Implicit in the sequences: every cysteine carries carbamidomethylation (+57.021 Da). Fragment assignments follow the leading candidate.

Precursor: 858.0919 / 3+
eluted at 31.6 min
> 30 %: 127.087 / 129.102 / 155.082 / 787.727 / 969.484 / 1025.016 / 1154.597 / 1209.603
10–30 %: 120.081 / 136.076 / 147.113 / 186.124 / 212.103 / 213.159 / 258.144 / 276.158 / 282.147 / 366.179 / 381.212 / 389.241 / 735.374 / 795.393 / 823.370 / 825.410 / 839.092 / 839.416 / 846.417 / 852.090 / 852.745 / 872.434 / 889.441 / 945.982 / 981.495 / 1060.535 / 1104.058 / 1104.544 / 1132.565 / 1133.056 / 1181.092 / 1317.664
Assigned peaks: 147.113 = y1 +K; 276.158 = y2 +E; 389.241 = y3 +L; 735.374 = y6 +CSV; 872.434 = y7 +H; 969.484 = y8 +P; 1154.597 = y10 +GK; 1317.664 = y11 +Y; 825.410 = y14++ +GFQ; 889.441 = y15++ +Q; 945.982 = y16++ +L; 981.495 = y17++ +A; 1025.016 = y18++ +S; 1060.535 = y19++ +A; 1104.058 = y20++ +S; 1132.565 = y21++ +G; 1181.092 = y22++ +P; 787.727 = y22+++; 1209.603 = y23++ +G; 155.082 = b2 +GP; 212.103 = b3 +G; 366.179 = b5 +PG; 795.393 = b10; 129.102 = y1-H2O; 258.144 = y2-H2O; 127.087 = a2; 852.090 = precursor-H2O+++; 186.124 = internal GK; 213.159 = internal VL; 120.081 = immonium F; 136.076 = immonium Y
Putative peptide: GPGPGSASALQGFQYGKPHCSVLEK - very strong, 99%
Modifications: only the fixed ones | Molecular formula: C113H174N32O35S | Precursor mass error: -0.1 ppm | Explained intensity: 83% | Backbone bonds with an ion: 18 of 24 | Precursor neutral mass: 2571.254 Da | Order taken from the database: G1-P2, G12-Q14, G16-K17, C20-V22

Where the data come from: Sample details: run type: standard. Fragmentation type: HCD. The sample consists of synthetic peptides.